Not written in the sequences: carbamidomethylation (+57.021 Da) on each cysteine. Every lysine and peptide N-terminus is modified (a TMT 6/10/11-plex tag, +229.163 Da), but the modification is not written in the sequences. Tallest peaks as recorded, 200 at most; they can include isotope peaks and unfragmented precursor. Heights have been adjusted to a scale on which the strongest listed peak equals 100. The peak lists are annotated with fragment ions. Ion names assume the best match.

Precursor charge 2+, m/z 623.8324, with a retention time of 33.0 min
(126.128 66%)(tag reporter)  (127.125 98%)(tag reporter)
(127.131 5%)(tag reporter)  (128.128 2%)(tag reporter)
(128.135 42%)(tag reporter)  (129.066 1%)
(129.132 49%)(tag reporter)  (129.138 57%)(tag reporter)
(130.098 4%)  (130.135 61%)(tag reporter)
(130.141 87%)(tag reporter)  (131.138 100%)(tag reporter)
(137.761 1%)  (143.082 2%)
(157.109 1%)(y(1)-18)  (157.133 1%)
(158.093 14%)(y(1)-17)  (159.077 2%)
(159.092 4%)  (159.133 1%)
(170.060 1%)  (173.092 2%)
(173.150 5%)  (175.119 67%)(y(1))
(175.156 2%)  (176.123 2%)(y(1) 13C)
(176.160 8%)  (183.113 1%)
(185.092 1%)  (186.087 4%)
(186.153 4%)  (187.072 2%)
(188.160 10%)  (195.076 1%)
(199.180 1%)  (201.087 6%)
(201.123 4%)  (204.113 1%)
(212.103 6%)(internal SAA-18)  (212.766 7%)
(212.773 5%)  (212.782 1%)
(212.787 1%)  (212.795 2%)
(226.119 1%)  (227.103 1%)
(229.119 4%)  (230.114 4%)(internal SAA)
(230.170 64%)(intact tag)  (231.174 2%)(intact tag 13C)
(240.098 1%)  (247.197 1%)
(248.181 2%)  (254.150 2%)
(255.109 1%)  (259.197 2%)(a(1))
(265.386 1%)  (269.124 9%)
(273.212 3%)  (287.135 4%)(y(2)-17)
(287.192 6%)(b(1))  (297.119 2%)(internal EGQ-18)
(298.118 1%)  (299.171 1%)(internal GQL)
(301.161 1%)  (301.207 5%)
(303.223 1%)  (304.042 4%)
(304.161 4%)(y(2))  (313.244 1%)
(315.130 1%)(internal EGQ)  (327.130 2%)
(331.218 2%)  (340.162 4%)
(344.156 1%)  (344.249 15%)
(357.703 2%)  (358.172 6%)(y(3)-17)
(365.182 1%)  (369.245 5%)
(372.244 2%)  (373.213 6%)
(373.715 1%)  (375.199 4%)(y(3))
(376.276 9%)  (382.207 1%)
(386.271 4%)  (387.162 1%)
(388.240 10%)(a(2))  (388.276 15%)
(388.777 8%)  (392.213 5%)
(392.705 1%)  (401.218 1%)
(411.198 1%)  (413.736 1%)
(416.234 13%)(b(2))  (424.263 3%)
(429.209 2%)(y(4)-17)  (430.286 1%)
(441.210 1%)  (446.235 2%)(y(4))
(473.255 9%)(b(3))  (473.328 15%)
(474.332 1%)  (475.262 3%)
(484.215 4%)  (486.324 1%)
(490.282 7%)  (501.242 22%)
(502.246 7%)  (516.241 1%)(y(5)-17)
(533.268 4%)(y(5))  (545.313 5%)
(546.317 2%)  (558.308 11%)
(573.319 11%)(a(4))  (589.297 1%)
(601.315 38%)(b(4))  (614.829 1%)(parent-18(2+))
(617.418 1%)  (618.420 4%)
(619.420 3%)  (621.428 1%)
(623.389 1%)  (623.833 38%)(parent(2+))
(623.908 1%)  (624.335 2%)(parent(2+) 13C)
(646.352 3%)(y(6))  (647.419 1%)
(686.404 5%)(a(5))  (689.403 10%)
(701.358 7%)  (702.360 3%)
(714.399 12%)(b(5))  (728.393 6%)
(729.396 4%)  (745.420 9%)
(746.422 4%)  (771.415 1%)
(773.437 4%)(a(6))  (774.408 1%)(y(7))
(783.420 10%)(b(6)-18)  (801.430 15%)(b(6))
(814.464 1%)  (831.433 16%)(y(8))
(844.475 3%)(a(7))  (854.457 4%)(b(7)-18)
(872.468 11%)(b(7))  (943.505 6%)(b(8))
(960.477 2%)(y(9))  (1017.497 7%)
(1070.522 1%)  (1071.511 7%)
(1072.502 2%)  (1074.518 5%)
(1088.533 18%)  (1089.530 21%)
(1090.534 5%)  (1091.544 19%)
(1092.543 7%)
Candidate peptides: {"GEGQLSAAER": "secure"}
Modified residues: only the fixed ones | Chemical formula: C48[13C]4H88N15[15N]O19 | Calculated monoisotopic mass: 1245.6516 Da | Matched intensity: 68% | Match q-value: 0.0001 | From protein: Elongation factor 2 (Eef2, P58252) | Residues: 240-249 | Taxon: Mus musculus | Neutral mass: 1245.650 Da

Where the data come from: Species: Mus musculus. Experimental condition: material: liver. For digestion, trypsin was used. Instrument for these spectra: Q Exactive HF.